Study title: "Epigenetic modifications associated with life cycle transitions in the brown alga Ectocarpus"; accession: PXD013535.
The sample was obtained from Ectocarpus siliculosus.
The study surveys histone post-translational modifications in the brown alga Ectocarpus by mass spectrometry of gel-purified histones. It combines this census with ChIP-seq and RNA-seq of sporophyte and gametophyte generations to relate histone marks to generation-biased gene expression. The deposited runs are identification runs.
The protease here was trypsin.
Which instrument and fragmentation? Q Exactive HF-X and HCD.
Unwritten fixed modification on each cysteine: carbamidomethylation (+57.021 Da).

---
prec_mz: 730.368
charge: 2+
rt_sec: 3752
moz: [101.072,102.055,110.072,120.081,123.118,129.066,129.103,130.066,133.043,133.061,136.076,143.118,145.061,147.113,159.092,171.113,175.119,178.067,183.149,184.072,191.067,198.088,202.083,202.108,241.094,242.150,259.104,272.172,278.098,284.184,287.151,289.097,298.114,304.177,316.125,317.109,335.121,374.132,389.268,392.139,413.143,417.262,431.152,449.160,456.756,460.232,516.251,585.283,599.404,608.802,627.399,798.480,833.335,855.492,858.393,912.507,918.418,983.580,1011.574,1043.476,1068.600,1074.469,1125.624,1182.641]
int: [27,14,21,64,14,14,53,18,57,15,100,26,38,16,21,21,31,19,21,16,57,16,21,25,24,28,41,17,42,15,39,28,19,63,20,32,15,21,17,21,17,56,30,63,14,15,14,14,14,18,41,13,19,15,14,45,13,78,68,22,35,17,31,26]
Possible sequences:
  FRIPLGGGGGVGGGSGD, probability 99%
Modifications: none
Molecular formula: C62H98N20O21
Intensity explained: 59%
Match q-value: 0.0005
Organism: Ectocarpus siliculosus
Stretches of unproven order: F1-R2, P4-L5, G16-D17
Assigned peaks: 120.081 immonium F, 143.118 int. LG-CO, 145.061 int. GS, 171.113 int. LG, 184.072 int. GGS-H2O, 191.067 y2+, 202.083 int. GGS, 259.104 int. GGGS, 278.098 y3+, 287.151 b2-NH3+, 304.177 b2+, 317.109 y4-H2O+, 335.121 y4+, 374.132 y5-H2O+, 389.268 a3+, 392.139 y5+, 417.262 b3+, 431.152 y6-H2O+, 449.160 y6+, 456.756 b10++, 599.404 a5+, 627.399 b5+, 833.335 y12+, 855.492 b9+, 912.507 b10+, 983.580 a11+, 1011.574 b11+, 1043.476 y14+, 1068.600 b12+, 1125.624 b13+, 1182.641 b14+